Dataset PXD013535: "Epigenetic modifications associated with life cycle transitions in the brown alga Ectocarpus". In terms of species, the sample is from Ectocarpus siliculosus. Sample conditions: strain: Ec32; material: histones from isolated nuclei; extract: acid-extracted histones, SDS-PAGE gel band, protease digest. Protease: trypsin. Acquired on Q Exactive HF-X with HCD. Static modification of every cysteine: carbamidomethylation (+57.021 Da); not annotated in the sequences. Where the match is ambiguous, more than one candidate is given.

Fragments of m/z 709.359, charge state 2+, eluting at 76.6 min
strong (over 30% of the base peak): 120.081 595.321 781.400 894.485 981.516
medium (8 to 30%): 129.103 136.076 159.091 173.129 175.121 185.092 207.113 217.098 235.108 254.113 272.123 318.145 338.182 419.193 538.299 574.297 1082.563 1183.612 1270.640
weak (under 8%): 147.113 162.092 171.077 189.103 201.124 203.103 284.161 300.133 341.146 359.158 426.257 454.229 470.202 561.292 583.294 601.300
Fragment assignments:
- y1 +R, 175.121
- y2 +Y, 338.182
- y4 +SL, 538.299
- y5 +G, 595.321
- y6 +W, 781.400
- y7 +L, 894.485
- y8 +S, 981.516
- y9 +T, 1082.563
- y10 +T, 1183.612
- y11 +S, 1270.640
- b2 +FS, 235.108
- b2-H2O, 217.098
- b3-H2O, 318.145
- b4-H2O, 419.193
- a2, 207.113
- internal SL-CO, 173.129
- internal TT-H2O, 185.092
- internal SL, 201.124
- internal TT, 203.103
- imm(F), 120.081
- imm(Y), 136.076
- imm(W), 159.091
What it could be:
1) FSTTSLWGSLYR 99%
Molecular formula: C66H96N16O19; Source protein: NADP-dependent oxidoreductase domain-containing protein (Esi_0341_0018, D7FYC6); Protein positions: 242-253; Observed mass: 1416.703 Da; Order taken from the database: S9-L10